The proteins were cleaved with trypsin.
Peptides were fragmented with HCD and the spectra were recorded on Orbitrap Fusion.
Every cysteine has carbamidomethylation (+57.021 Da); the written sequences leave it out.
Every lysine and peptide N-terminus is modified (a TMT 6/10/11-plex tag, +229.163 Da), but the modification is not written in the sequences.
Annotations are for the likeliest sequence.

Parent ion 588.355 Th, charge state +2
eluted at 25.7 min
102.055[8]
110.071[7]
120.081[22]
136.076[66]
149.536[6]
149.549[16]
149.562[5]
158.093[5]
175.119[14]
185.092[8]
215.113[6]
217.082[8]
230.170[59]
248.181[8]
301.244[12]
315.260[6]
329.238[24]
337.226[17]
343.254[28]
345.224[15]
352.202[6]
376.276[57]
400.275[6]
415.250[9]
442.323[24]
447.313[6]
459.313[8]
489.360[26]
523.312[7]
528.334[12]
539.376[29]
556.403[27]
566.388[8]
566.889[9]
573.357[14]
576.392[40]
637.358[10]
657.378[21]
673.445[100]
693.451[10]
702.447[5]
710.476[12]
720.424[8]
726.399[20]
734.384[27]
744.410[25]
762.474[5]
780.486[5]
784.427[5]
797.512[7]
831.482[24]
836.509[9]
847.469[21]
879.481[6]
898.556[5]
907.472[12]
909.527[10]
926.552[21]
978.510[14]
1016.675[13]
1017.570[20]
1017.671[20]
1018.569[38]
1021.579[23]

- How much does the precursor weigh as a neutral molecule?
  1174.695 Da, calculated as (m/z − 1.00728) × 2.

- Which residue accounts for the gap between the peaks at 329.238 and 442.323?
  A difference of 113.085 is observed; it matches leucine or isoleucine (L/I), residue mass 113.084.

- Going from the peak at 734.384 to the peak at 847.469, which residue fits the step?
  The gap amounts to 113.085; the matching residue is leucine or isoleucine (L/I) at residue mass 113.084.

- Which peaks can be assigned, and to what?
  y1 (175.119), y3 (345.224), y6 (734.384), y7 (847.469), b1 (329.238), b2 (442.323), b3 (539.376), b5 (831.482), y1-NH3 (158.093), y2-NH3 (215.113), b6-H2O (926.552), a1 (301.244), immonium E (102.055), immonium Y (136.076), tag ion (230.170)

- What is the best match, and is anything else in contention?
  VLPYELGR - almost certain, 99%
Likely interfering peptide: NALESYAFNM(+15.99)K (3+, m/z 587.98): y1 (376.276), b2 (415.250), y2 (523.312), b3 (528.334), y3 (637.358), b4 (657.378), b5 (744.410), y4 (784.427), b6 (907.472), b7 (978.510)